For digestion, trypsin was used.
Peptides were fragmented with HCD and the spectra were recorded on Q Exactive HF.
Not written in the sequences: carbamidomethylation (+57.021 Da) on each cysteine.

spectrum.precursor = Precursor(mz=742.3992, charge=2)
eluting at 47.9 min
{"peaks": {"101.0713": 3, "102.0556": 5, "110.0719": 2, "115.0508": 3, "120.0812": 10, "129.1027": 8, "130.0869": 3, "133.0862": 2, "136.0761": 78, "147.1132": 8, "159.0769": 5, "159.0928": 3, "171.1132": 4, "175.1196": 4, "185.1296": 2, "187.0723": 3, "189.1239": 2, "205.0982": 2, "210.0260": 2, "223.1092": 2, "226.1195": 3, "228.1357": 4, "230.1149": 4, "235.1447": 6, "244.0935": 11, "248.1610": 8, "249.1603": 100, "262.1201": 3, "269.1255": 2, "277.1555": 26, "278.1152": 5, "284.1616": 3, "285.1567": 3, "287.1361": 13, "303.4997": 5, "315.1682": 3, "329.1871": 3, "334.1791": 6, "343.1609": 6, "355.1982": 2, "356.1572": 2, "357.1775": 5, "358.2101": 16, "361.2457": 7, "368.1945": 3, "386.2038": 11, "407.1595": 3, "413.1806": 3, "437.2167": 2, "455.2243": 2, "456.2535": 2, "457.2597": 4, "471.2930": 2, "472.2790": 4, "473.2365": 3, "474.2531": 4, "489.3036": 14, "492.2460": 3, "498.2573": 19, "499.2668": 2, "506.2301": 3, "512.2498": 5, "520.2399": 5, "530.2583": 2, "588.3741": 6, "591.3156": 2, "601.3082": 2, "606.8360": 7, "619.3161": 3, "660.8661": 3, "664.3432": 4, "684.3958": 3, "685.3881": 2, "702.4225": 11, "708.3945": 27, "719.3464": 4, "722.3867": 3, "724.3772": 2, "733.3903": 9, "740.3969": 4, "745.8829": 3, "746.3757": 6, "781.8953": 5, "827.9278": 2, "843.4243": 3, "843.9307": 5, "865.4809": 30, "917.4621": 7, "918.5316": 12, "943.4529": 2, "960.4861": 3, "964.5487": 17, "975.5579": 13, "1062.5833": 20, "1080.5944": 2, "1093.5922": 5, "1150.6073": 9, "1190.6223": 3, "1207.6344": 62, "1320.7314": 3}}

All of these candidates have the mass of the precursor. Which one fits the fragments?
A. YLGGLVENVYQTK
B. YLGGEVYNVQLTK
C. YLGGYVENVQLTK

B, YLGGEVYNVQLTK. b and y ions matched to peaks: 9 for A, 17 for B and 13 for C.

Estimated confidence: 99%
Assigned peaks: immonium Q at 101.0713, immonium E at 102.0556, internal GG at 115.0508, y1-H2O at 129.1027, y1-NH3 at 130.0869, immonium Y at 136.0761, y1 at 147.1132, internal GE-CO at 159.0769, internal LG at 171.1132, internal GE at 187.0723, internal VQ at 228.1357, internal GGE at 244.0935, y2 at 248.1610, a2 at 249.1603, b2 at 277.1555, internal YN at 278.1152, b3 at 334.1791, internal GGEV at 343.1609, internal LGGE at 357.1775, y3 at 361.2457, y4-H2O at 471.2930, y4-NH3 at 472.2790, y4 at 489.3036, a5 at 492.2460, internal EVYN at 506.2301, b5 at 520.2399, y5 at 588.3741, a6 at 591.3156, b6 at 619.3161, y12(2+) at 660.8661, y6-NH3 at 685.3881, y6 at 702.4225, prec-H2O(2+) at 733.3903, y7 at 865.4809, y8 at 964.5487, y9 at 1093.5922, y10 at 1150.6073, y11 at 1207.6344, y12 at 1320.7314